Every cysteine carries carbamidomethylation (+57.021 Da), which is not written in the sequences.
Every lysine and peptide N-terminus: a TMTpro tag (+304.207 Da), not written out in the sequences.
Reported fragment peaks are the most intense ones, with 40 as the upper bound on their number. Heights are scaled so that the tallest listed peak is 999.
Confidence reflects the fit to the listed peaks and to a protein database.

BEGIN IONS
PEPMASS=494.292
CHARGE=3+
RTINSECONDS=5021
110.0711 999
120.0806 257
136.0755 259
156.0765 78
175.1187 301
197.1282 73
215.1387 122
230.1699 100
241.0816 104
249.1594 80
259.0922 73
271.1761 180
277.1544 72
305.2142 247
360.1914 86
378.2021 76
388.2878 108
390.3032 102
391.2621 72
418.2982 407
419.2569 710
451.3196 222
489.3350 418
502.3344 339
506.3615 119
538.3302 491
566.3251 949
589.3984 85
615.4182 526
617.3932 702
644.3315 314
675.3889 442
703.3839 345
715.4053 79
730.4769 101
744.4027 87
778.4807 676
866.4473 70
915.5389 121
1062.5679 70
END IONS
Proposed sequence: NFHYITILR, probability 99%
Mods: only the fixed ones; Molecular formula: C64[13C]7H110N16[15N]2O16; Monoisotopic mass: 1479.8523 Da; Bond coverage: 6 of 8; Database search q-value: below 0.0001; Species: Mus musculus; Precursor neutral mass: 1479.854 Da; Order not shown by the fragments: T6-L8
Peak annotations: Imm-H at 110.0711; b2+ at 566.3251; b1+ at 419.2569; y6+ at 778.4807; y5+ at 615.4182; a2+ at 538.3302; a3+ at 675.3889; b3+ at 703.3839; y4+ at 502.3344; y1+ at 175.1187; Imm-Y at 136.0755; Imm-F at 120.0806; whole tag at 305.2142; y2-NH3+ at 271.1761; int IT at 215.1387; y7+ at 915.5389; int YIT-H2O at 360.1914; int YI-CO at 249.1594; int YIT at 378.2021; int IT-H2O at 197.1282; int YI at 277.1544; a1+ at 391.2621; b6-H2O+ at 1062.5679; b4+ at 866.4473

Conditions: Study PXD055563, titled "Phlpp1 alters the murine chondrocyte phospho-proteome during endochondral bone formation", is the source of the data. Sample from Mus musculus. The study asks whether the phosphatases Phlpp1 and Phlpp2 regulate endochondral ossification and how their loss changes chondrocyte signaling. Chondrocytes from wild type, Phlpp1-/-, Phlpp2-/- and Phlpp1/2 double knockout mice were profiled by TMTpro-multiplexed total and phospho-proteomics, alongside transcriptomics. Recorded for this sample: material: chondrocytes; extract: total protein (unenriched); fraction: 05. The proteins had been digested by trypsin. Data were collected on Orbitrap Fusion Lumos.